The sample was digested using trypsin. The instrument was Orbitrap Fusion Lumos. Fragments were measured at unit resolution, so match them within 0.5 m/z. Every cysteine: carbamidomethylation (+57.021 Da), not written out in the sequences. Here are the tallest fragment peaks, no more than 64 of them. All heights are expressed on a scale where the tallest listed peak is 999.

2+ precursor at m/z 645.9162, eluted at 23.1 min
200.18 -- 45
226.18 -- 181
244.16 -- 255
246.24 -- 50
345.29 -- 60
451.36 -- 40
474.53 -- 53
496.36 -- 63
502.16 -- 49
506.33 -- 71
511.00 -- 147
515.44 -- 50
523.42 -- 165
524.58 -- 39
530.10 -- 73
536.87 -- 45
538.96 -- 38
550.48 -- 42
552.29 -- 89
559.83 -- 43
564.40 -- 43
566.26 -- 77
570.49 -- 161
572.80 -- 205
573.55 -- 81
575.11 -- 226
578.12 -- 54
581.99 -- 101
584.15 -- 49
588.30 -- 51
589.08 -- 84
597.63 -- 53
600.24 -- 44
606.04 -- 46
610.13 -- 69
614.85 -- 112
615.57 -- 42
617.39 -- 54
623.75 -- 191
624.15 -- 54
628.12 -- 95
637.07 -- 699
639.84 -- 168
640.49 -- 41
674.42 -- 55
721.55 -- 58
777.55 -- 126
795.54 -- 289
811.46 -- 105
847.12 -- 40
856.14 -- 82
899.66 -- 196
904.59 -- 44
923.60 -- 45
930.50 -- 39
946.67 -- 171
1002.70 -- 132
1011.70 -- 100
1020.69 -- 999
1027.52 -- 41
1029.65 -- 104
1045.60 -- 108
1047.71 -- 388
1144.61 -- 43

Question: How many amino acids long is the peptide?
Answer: A total of 12 residues.

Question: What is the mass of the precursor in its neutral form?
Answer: Using (m/z − 1.00728) × 2, the mass is 1289.818 Da.

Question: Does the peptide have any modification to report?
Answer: The answer is no.

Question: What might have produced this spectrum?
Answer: AAKPKPKPKTPK, 99%

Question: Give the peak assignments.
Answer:
y2-H2O 226.18
y2 244.16
y3 345.29
b5 496.36
y9²⁺ 511.00
y5-H2O 552.29
y5 570.49
y10²⁺ 575.11
precursor-H2O²⁺ 637.07
b7 721.55
y7-H2O 777.55
y7 795.54
y8 923.60
b9 946.67
y9-H2O 1002.70
y9 1020.69
b10-H2O 1029.65
b10 1047.71
b11 1144.61

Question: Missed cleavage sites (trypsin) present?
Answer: 1 left uncut: after K9.

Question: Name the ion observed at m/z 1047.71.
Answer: m/z 1047.71, ion b10, the first 10 residues (AAKPKPKPKT), charge 1+.